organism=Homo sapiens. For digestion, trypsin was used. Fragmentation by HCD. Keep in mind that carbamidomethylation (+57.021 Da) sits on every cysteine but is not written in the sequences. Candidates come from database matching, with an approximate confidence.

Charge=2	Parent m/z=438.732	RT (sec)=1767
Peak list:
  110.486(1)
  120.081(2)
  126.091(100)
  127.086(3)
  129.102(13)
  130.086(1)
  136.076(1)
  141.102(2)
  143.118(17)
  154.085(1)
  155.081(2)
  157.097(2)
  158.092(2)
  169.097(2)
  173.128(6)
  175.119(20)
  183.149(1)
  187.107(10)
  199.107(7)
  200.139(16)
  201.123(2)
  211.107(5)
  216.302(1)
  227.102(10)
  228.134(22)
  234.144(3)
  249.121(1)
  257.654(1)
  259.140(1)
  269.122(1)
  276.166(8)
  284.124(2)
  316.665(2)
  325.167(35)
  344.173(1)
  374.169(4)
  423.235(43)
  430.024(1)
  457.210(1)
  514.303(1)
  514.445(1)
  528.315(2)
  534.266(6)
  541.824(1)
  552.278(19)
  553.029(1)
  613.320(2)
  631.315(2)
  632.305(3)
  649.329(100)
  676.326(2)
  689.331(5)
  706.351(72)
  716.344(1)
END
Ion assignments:
175.119 y1
276.166 y2
423.235 y3
552.278 y4
649.329 y5
325.167 y5++
706.351 y6
228.134 b2
158.092 y1-NH3
259.140 y2-NH3
534.266 y4-H2O
631.315 y5-H2O
632.305 y5-NH3
689.331 y6-NH3
211.107 b2-NH3
143.118 a1
200.139 a2
127.086 GP-CO internal
155.081 GP internal
199.107 PE-CO internal
227.102 PE internal
249.121 FT internal
284.124 GPE internal
374.169 PEF internal
120.081 F immonium
First choice: (ac)-KGPEFTR
Probability correct: 99%
Mods: acetylation on the N-terminus; Molecular formula: C39H61N11O12; Cleavages seen: 6 of 6; Neutral mass: 875.449 Da